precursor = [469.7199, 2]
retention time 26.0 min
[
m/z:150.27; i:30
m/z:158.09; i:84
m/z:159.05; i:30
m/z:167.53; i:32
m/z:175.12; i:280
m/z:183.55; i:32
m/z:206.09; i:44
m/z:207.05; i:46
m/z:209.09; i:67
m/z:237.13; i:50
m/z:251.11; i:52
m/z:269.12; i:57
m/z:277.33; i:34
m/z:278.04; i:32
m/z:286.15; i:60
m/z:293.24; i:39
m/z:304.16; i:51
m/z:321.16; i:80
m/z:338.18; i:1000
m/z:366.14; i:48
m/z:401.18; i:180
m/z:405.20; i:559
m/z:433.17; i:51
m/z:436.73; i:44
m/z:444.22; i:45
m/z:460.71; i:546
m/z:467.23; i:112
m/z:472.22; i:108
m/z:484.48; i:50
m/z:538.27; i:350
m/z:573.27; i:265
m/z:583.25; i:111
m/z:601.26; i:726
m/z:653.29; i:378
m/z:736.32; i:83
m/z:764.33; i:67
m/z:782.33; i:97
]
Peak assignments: {"y1 +R": 175.12, "y2 +Y": 338.18, "y3 +E": 467.23, "y4 +A": 538.27, "y5 +D": 653.29, "y6++ +R": 405.20, "b2 +ER": 286.15, "b3 +D": 401.18, "b4 +A": 472.22, "b5 +E": 601.26, "b6 +Y": 764.33, "y1-NH3": 158.09, "y2-NH3": 321.16, "b2-NH3": 269.12, "b5-H2O": 583.25, "a4": 444.22, "a5": 573.27, "a6": 736.32, "p-H2O++": 460.71}
Rank 1: ERDAEYR
How sure: confident, 99%
Close rivals: nothing close
Chemical formula: C38H59N13O15

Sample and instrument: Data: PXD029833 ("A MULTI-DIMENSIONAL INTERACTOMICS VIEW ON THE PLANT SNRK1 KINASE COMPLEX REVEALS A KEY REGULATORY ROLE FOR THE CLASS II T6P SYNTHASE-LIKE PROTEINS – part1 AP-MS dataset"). Sample: Arabidopsis thaliana. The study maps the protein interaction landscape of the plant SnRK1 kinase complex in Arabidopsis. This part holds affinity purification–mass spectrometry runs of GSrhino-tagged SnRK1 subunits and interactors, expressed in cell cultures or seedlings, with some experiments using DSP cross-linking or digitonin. Proteins were proteolysed with trypsin.